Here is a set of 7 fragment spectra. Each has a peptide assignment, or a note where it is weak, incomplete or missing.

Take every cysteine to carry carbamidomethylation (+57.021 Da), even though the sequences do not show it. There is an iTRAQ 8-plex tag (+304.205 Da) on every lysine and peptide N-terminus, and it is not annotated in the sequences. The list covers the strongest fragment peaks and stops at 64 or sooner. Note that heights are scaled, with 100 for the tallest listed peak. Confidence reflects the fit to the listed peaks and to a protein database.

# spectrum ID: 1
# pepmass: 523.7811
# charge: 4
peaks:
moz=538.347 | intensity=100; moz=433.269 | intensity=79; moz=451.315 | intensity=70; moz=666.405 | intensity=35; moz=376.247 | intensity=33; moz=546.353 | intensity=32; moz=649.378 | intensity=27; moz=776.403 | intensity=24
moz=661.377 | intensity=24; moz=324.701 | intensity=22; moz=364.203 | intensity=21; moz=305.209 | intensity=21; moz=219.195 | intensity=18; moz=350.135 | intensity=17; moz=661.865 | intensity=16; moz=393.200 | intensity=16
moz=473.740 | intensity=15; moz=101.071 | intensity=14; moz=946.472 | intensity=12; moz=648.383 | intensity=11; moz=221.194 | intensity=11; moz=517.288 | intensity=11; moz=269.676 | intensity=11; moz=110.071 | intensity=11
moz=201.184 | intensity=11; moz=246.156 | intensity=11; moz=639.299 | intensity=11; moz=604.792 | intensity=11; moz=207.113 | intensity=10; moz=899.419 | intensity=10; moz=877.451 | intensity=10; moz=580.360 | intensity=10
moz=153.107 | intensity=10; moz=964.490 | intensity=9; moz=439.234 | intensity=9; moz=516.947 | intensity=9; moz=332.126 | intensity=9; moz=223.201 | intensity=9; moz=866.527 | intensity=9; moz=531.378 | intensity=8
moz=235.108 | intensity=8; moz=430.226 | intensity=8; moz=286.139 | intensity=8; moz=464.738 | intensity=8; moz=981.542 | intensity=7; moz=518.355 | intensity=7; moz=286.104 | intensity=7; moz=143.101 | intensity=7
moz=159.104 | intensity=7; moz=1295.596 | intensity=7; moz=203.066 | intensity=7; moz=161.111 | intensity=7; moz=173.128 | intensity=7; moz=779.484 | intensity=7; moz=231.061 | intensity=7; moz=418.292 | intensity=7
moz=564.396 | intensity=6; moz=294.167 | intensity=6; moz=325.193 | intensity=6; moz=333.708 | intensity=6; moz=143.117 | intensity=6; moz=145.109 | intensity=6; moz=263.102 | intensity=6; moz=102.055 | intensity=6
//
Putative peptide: AGLDDTSFDSLQSK
Confidence: high
Calculated mass: 2091.0945 Da | Mass error: +0.4 ppm | Protein match: Uncharacterized protein (PTTT1_LOCUS9473, A0A8J9SXT2) | Residues whose order the peaks leave open: none
Fragment annotation: 451.32 (y(1)), 538.35 (y(2)), 269.68 (y(2)(2+)), 666.41 (y(3)), 333.71 (y(3)(2+)), 779.48 (y(4)), 866.53 (y(5)), 981.54 (y(6)), 376.25 (b(1)), 433.27 (b(2)), 546.35 (b(3)), 661.38 (b(4)), 776.40 (b(5)), 877.45 (b(6)), 964.49 (b(7)), 649.38 (y(3)-NH3), 324.70 (y(3)-H2O(2+)), 325.19 (y(3)-NH3(2+)), 946.47 (b(7)-H2O), 1295.60 (b(10)-H2O), 518.36 (a(3)), 203.07 (int DS), 207.11 (int SF-CO), 231.06 (int DD), 235.11 (int SF), 263.10 (int FD), 286.14 (int GLD), 350.14 (int SFD), 101.07 (immonium Q), 305.21 (tag ion)

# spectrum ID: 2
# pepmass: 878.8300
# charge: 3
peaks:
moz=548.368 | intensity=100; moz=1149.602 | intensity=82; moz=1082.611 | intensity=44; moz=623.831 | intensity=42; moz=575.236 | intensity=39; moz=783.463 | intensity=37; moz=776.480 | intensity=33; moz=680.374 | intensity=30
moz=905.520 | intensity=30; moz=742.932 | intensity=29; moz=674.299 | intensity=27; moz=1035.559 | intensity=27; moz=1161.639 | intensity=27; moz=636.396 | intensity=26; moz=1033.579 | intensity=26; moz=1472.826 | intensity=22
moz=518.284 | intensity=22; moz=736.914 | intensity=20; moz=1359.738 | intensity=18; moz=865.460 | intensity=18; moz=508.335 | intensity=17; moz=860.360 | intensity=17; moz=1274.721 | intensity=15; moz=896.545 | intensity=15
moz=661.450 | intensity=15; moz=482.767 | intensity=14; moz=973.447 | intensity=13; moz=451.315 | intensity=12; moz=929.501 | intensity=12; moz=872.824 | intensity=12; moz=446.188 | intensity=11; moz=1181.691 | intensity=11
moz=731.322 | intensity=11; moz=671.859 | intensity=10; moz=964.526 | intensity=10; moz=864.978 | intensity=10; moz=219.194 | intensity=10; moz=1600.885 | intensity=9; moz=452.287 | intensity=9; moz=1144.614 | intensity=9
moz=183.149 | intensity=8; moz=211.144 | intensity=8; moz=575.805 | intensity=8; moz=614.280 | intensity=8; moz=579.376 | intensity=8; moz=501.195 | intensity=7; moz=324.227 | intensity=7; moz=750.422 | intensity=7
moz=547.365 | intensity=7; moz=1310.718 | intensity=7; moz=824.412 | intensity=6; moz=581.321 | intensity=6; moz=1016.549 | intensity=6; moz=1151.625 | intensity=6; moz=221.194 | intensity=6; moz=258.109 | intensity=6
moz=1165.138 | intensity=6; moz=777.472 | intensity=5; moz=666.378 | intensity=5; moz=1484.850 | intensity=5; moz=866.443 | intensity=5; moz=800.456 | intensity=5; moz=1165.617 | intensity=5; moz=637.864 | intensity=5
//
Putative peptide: STASVDVANPLLQQEDLPK isolated at M+1
Confidence: high
Calculated mass: 2632.4533 Da | Protein match: oligopeptidase A (PTTT1_LOCUS2344, A0A8J9RZ95) | Residues whose order the peaks leave open: S1-V5, P10-L11
Fragment annotation: 451.32 (y(1)), 548.37 (y(2)), 661.45 (y(3)), 776.48 (y(4)), 905.52 (y(5)), 1033.58 (y(6)), 1161.64 (y(7)), 581.32 (y(7)(2+)), 1274.72 (y(8)), 637.86 (y(8)(2+)), 1484.85 (y(10)), 742.93 (y(10)(2+)), 750.42 (b(5)), 865.46 (b(6)), 964.53 (b(7)), 1035.56 (b(8)), 1149.60 (b(9)), 1359.74 (b(11)), 1472.83 (b(12)), 1600.89 (b(13)), 1016.55 (y(6)-NH3), 1144.61 (y(7)-NH3), 183.15 (int PL-CO), 211.14 (int PL), 258.11 (int QE), 324.23 (int PLL), 452.29 (int PLLQ), 501.20 (int QQED)

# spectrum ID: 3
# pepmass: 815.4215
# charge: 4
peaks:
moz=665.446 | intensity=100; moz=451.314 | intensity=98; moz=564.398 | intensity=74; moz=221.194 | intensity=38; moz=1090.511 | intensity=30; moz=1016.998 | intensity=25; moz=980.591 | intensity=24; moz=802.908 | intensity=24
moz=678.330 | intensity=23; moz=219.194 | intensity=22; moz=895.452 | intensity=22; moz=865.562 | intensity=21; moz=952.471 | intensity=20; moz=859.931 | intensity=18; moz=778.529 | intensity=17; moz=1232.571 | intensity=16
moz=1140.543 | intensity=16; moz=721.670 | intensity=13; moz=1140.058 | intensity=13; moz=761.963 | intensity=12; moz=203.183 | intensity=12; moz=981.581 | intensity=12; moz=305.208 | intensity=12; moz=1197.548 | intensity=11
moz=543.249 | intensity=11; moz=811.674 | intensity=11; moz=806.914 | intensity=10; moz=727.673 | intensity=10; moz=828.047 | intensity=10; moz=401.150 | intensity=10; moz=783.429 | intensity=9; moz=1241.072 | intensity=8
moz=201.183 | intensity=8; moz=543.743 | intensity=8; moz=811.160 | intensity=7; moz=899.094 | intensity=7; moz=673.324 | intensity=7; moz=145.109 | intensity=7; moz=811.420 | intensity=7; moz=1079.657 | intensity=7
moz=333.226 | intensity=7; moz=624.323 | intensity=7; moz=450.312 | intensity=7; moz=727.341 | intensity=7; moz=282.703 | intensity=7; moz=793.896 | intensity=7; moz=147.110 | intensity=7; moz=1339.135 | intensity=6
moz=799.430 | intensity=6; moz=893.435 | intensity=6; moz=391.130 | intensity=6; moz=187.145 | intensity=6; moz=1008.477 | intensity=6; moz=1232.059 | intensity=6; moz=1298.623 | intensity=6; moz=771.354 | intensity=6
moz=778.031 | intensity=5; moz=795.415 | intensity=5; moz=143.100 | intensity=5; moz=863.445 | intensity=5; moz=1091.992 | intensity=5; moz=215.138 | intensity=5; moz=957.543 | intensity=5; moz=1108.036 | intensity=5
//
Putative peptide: M(diox)TAMENASKNANEM(ox)VDSLTLK
Confidence: low
Alternative assignments: MTAM(diox)ENASKNANEM(ox)VDSLTLK (very low)
Same sequence; the site is what is uncertain.
Protein match: ATP synthase subunit gamma, mitochondrial (PHATRDRAFT_18398, B7FTE2)
Fragment annotation for the leading candidate: 451.31 (y(1)), 564.40 (y(2)), 282.70 (y(2)(2+)), 665.45 (y(3)), 333.23 (y(3)(2+)), 778.53 (y(4)), 865.56 (y(5)), 980.59 (y(6)), 1079.66 (y(7)), 802.91 (b(9)(2+)), 859.93 (b(10)(2+)), 895.45 (b(11)(2+)), 952.47 (b(12)(2+)), 1017.00 (b(13)(2+)), 1090.51 (b(14)(2+)), 1197.55 (b(16)(2+)), 1241.07 (b(17)(2+)), 793.90 (b(9)-H2O(2+)), 1008.48 (b(13)-NH3(2+)), 1232.06 (b(17)-H2O(2+)), 1232.57 (b(17)-NH3(2+)), 1339.14 (b(19)-H2O(2+)), 811.16 (p-NH3(4+)), 187.15 (int LT-CO), 215.14 (int LT), 305.21 (tag ion)

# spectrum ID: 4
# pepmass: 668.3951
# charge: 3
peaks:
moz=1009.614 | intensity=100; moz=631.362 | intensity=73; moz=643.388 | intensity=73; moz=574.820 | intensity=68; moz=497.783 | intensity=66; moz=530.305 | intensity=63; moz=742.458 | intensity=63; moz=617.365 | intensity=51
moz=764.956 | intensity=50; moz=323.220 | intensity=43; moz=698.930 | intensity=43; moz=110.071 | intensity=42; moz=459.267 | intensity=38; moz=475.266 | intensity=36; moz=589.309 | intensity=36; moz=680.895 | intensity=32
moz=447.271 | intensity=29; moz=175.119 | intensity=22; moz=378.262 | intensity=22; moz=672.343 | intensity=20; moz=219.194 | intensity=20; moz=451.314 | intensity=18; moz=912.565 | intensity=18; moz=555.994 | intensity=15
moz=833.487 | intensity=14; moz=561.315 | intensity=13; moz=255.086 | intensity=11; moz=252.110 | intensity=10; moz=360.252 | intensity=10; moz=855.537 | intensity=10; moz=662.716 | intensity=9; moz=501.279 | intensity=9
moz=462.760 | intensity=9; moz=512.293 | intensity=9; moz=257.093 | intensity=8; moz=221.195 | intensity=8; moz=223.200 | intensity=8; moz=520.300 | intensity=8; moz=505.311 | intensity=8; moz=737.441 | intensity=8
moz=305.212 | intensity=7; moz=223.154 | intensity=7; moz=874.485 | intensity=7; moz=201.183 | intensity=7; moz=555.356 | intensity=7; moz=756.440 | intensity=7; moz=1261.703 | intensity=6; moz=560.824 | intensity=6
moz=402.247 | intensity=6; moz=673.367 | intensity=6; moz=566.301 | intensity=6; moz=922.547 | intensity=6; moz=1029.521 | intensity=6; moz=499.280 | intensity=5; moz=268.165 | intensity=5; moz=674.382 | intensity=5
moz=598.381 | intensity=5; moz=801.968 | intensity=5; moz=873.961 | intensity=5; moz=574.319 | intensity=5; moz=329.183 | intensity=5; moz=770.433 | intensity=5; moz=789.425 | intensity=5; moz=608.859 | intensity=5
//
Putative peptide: Q(-nh3)LLHNTPGIVLAGAGVR
Confidence: low
Alternative assignments: QLLHN(-nh3)TPGIVLAGAGVR (very low)
Same sequence; the site is what is uncertain.
Fragment annotation for the leading candidate: 175.12 (y(1)), 402.25 (y(4)), 459.27 (y(5)), 530.31 (y(6)), 643.39 (y(7)), 742.46 (y(8)), 855.54 (y(9)), 912.57 (y(10)), 1009.61 (y(11)), 505.31 (y(11)(2+)), 497.78 (b(6)(2+)), 574.82 (b(8)(2+)), 1261.70 (b(9)), 631.36 (b(9)(2+)), 680.90 (b(10)(2+)), 737.44 (b(11)(2+)), 566.30 (b(8)-NH3(2+)), 662.72 (p-NH3(3+)), 252.11 (int HN), 268.17 (int PGI), 110.07 (immonium H), 305.21 (tag ion)

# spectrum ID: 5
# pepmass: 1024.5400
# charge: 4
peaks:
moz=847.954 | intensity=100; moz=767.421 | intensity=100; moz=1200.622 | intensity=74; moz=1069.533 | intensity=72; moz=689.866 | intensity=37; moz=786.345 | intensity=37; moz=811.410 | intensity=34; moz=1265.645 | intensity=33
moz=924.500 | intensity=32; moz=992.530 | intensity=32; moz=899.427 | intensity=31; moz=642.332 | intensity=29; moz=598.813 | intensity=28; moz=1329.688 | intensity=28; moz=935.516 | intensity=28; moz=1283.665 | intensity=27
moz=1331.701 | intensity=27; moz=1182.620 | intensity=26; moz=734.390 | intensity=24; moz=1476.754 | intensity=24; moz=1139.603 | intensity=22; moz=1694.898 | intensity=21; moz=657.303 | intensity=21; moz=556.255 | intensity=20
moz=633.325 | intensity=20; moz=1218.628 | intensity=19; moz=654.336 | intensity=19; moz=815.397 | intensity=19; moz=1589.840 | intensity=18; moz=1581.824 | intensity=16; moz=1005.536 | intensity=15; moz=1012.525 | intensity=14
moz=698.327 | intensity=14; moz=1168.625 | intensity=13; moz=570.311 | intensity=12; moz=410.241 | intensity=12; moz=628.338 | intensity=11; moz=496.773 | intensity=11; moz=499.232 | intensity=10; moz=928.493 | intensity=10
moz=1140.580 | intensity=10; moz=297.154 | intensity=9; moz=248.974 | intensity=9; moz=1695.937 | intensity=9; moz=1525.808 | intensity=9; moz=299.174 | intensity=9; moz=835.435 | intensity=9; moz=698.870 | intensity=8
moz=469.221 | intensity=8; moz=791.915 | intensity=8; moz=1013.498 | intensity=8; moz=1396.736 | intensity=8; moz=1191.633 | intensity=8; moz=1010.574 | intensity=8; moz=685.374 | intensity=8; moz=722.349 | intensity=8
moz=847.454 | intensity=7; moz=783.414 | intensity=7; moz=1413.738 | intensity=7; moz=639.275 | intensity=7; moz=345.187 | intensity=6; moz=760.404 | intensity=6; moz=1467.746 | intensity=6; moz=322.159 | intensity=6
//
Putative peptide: FSDIPAGFGSLANIPAAGLCQILFFIGLLETSFM(ox)R isolated at M+1
Confidence: high
Calculated mass: 4093.1364 Da | Protein match: Protein fucoxanthin chlorophyll a/c protein (PTTT1_LOCUS16897, A0A8J9S4P9) | Residues whose order the peaks leave open: F1-D3, P5-A6, G9-S10, A12-N13, P15-I22, M34-R35
Fragment annotation: 322.16 (y(2)), 469.22 (y(3)), 556.26 (y(4)), 657.30 (y(5)), 786.35 (y(6)), 899.43 (y(7)), 1012.53 (y(8)), 1069.53 (y(9)), 1182.62 (y(10)), 1329.69 (y(11)), 1476.75 (y(12)), 1589.84 (y(13)), 1200.62 (y(21)(2+)), 654.34 (b(3)), 767.42 (b(4)), 935.52 (b(6)), 992.53 (b(7)), 1139.60 (b(8)), 1283.67 (b(10)), 1396.74 (b(11)), 1581.82 (b(13)), 1694.90 (b(14)), 722.35 (y(6)-CH4SO), 835.44 (y(7)-CH4SO), 1005.54 (y(9)-CH4SO), 1168.63 (y(21)-CH4SO(2+)), 1191.63 (y(21)-H2O(2+)), 1265.65 (b(10)-H2O), 297.15 (int PAAG), 299.17 (int LAN), 410.24 (int PAAGL)

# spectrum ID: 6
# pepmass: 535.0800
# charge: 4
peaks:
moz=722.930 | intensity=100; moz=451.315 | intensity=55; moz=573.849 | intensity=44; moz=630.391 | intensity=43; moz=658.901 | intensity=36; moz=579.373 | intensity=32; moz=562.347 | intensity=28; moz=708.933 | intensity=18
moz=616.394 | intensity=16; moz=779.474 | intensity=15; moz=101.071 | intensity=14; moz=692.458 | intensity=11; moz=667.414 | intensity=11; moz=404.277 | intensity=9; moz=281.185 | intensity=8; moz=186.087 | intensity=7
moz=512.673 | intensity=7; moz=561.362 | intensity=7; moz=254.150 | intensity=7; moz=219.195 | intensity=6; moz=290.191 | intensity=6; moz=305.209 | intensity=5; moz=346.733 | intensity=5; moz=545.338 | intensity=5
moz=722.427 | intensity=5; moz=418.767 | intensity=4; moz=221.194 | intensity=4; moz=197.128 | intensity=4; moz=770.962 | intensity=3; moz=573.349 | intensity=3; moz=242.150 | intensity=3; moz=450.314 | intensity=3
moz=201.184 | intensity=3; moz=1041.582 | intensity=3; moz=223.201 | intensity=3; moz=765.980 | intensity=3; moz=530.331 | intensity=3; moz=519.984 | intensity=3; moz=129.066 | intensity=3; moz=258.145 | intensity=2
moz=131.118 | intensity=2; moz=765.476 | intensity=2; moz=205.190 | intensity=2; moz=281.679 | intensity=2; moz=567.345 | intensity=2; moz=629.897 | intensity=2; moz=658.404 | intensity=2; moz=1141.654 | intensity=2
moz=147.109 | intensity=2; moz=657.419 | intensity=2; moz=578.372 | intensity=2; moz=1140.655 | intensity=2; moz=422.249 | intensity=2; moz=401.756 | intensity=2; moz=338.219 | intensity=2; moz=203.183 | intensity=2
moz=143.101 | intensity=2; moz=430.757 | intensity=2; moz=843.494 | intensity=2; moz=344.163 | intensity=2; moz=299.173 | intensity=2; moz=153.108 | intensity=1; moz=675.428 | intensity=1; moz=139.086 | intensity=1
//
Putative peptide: VYLRPGVGIGQLQK isolated at M+1
Confidence: fairly high
Alternative assignments: VYLRPGVGIGQ(deam)LQK (very low)
The extra dalton could be deamidation or an isotope peak.
Calculated mass: 2135.3040 Da | Protein match: 40S ribosomal protein S19 (PTTT1_LOCUS40327, A0A8J9X714) | Residues whose order the peaks leave open: L3-R4, P5-V7
Fragment annotation for the leading candidate: 451.32 (y(1)), 579.37 (y(2)), 290.19 (y(2)(2+)), 692.46 (y(3)), 346.73 (y(3)(2+)), 404.28 (b(1)), 567.35 (b(2)), 418.77 (b(4)(2+)), 545.34 (b(7)(2+)), 573.85 (b(8)(2+)), 630.39 (b(9)(2+)), 658.90 (b(10)(2+)), 722.93 (b(11)(2+)), 779.47 (b(12)(2+)), 843.49 (b(13)(2+)), 561.36 (y(2)-H2O), 562.35 (y(2)-NH3), 281.68 (y(2)-NH3(2+)), 675.43 (y(3)-NH3), 338.22 (y(3)-NH3(2+)), 430.76 (y(5)-NH3(2+)), 770.96 (b(12)-NH3(2+)), 530.33 (p-H2O(4+)), 186.09 (int GQ), 242.15 (int QL), 254.15 (int PGV), 299.17 (int IGQ), 101.07 (immonium Q), 305.21 (tag ion)

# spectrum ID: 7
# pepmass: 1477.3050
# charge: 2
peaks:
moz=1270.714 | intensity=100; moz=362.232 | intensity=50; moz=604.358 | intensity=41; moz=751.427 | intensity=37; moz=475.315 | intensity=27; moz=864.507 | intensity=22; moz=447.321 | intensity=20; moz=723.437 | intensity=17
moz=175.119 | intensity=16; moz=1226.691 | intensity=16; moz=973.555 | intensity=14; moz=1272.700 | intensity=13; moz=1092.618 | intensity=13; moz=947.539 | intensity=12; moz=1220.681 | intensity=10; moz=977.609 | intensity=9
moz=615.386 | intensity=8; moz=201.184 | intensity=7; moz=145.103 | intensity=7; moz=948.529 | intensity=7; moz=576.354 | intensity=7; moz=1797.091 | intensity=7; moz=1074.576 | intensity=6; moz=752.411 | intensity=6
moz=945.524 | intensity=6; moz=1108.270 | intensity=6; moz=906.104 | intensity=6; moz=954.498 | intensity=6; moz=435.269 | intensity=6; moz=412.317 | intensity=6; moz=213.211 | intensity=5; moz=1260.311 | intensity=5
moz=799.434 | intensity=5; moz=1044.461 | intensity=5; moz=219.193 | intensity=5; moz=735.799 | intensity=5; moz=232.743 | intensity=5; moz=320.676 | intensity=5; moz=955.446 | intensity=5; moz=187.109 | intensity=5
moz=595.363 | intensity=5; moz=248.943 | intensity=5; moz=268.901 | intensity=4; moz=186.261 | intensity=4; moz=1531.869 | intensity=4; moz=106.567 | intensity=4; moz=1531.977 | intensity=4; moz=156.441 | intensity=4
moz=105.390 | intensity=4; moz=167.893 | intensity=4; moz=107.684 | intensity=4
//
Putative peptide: GIEFLLDAGLVADPVTPM(ox)SVATFLR isolated at M+1
Confidence: medium
Fragment annotation: 175.12 (y(1)), 435.27 (y(3)), 362.23 (b(1)), 475.32 (b(2)), 604.36 (b(3)), 751.43 (b(4)), 864.51 (b(5)), 1092.62 (b(7)), 1220.68 (b(9)), 1270.71 (y(12)-CH4SO), 447.32 (a(2))

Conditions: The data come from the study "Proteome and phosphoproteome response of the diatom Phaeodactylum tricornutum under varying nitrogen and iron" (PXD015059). This sample is of Phaeodactylum tricornutum origin. Proteins were cut into peptides with trypsin. The experiment used LTQ Orbitrap Velos as its mass spectrometer.